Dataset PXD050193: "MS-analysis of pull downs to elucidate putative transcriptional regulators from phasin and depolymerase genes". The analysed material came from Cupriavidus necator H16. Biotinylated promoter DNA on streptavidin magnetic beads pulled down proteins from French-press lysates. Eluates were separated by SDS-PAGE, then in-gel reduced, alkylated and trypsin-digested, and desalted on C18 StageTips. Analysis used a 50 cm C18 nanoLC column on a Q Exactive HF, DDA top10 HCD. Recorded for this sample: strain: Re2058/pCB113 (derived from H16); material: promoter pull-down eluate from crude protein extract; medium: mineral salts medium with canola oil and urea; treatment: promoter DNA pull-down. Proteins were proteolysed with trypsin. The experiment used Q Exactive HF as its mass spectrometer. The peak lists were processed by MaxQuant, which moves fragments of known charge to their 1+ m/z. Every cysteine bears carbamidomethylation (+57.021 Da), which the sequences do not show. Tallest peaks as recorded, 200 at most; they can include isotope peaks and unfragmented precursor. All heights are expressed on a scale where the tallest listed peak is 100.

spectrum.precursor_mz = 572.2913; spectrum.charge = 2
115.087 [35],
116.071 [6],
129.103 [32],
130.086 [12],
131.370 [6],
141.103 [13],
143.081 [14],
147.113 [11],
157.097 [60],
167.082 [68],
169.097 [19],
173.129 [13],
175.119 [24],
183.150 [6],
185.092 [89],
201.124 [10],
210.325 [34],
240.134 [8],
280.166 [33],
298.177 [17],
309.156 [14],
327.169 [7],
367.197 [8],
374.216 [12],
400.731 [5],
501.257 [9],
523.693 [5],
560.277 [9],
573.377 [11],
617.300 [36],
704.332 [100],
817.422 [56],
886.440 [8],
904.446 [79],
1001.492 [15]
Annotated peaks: y1 (175.119) | y3 (374.216) | y5 (560.277) | y6 (617.300) | y6 2+ (309.156) | y7 (704.332) | y8 (817.422) | y9 (904.446) | y10 (1001.492) | y10 2+ (501.257) | b2 (143.081) | b3 (240.134) | b4 (327.169) | y9-H2O (886.440) | a2 (115.087) | int AP-CO (141.103) | int PS-CO (157.097) | int PS-H2O (167.082) | int AP (169.097) | int SL-CO (173.129) | int PS (185.092) | int SL (201.124) | int PSL-H2O (280.166) | int PSL (298.177)
Candidate: AAPSLSGGEAQR
P(correct): 99%
Modifications: none; Molecular formula: C46H78N16O18; Calculated mass: 1142.5680 Da; Precursor mass error: +0.0 ppm; Source protein: UvrABC system protein A (uvrA2, Q0K0W6); Protein positions: 1436-1447; Order not shown by the fragments: G8-E9, A10-Q11